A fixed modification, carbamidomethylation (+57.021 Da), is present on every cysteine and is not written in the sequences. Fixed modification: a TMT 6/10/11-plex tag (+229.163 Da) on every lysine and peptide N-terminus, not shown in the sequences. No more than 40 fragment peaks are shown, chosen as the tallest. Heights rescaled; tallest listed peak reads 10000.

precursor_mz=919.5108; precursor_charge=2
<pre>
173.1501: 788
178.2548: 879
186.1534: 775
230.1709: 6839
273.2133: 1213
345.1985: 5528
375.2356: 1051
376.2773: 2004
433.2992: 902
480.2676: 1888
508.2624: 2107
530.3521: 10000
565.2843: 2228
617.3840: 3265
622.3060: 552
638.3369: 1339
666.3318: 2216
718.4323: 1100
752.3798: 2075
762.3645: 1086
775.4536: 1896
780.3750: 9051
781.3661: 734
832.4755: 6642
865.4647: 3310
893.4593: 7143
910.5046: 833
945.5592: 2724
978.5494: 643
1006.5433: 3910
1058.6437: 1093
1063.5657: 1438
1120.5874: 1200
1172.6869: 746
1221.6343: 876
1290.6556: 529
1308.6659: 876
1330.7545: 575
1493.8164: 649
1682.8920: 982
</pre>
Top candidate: DYGTNLIGGTSPGK
Estimated probability: 99%
Elemental formula: C75[13C]8H134N18[15N]2O26; Theoretical neutral mass: 1836.9987 Da; Precursor error: +4.5 ppm; Protein: CoA-binding domain protein (Dhaf_3087, B8G049); Protein positions: 30-43; Protein's organism: Desulfitobacterium hafniense; Order taken from the database: none
Fragment assignments:
<pre>
173.1501: 788 none
178.2548: 879 none
186.1534: 775 none
230.1709: 6839 whole tag
273.2133: 1213 none
345.1985: 5528 b_1
375.2356: 1051 none
376.2773: 2004 y_1
433.2992: 902 y_2
480.2676: 1888 a_2
508.2624: 2107 b_2
530.3521: 10000 y_3
565.2843: 2228 b_3
617.3840: 3265 y_4
622.3060: 552 none
638.3369: 1339 a_4
666.3318: 2216 b_4
718.4323: 1100 y_5
752.3798: 2075 a_5
762.3645: 1086 b_5-18
775.4536: 1896 y_6
780.3750: 9051 b_5
781.3661: 734 none
832.4755: 6642 y_7
865.4647: 3310 a_6
893.4593: 7143 b_6
910.5046: 833 precursor-18^2
945.5592: 2724 y_8
978.5494: 643 a_7
1006.5433: 3910 b_7
1058.6437: 1093 y_9
1063.5657: 1438 b_8
1120.5874: 1200 b_9
1172.6869: 746 y_10
1221.6343: 876 b_10
1290.6556: 529 b_11-18
1308.6659: 876 b_11
1330.7545: 575 y_12
1493.8164: 649 y_13
1682.8920: 982 none
</pre>

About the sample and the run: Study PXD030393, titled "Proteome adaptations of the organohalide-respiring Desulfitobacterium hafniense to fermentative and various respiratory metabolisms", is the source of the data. Species sampled: Desulfitobacterium hafniense DCB-2. The protein sample was treated with trypsin for digestion. Mass spectrometer: Orbitrap Fusion Lumos. Fragmentation method: HCD.